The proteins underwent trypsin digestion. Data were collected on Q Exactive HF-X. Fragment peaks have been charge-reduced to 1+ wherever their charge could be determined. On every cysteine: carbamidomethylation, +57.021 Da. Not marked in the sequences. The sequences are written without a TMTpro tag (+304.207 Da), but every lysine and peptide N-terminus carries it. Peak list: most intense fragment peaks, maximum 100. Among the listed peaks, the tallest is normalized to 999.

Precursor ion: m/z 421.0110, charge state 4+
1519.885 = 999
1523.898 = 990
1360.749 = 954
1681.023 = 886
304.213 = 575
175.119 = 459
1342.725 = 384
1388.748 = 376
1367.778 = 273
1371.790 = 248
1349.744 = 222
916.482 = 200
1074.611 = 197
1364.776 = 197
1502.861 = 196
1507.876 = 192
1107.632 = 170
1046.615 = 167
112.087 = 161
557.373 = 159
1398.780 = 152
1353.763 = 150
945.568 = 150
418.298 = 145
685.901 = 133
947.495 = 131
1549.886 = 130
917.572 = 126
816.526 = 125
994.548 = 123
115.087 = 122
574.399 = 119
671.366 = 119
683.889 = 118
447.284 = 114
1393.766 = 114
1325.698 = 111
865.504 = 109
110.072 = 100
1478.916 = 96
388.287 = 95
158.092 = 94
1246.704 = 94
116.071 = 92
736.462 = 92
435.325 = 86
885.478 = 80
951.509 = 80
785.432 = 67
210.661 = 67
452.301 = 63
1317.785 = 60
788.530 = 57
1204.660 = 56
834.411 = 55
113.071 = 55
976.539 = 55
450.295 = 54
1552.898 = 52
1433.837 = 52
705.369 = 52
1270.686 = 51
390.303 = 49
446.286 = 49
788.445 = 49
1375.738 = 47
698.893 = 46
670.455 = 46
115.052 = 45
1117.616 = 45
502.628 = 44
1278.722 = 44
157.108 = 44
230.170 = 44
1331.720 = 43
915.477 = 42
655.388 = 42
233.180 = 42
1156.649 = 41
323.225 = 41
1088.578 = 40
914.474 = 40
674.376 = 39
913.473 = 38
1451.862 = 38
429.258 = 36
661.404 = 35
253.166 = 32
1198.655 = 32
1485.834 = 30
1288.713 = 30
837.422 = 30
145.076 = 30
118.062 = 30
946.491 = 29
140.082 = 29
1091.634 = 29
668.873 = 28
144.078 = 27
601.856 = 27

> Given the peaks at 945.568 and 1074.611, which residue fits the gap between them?
With a residue mass of 129.043, glutamate (E) matches the gap of 129.043.

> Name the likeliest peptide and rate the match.
  LRLEEEKR (0.99)

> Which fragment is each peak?
y1 at 175.119; y2(2+) at 304.213; y3 at 736.462; y4 at 865.504; y5 at 994.548; y6 at 1107.632; b1 at 418.298; b2 at 574.399; b4 at 816.526; b5 at 945.568; b6 at 1074.611; y1-H2O at 157.108; y1-NH3 at 158.092; y5-H2O at 976.539; y7-NH3 at 1246.704; b2-NH3 at 557.373; b3-NH3 at 670.455; a1 at 390.303; a4 at 788.530; a5 at 917.572; a6 at 1046.615; prec at 1681.023; Imm-R-NH3 at 112.087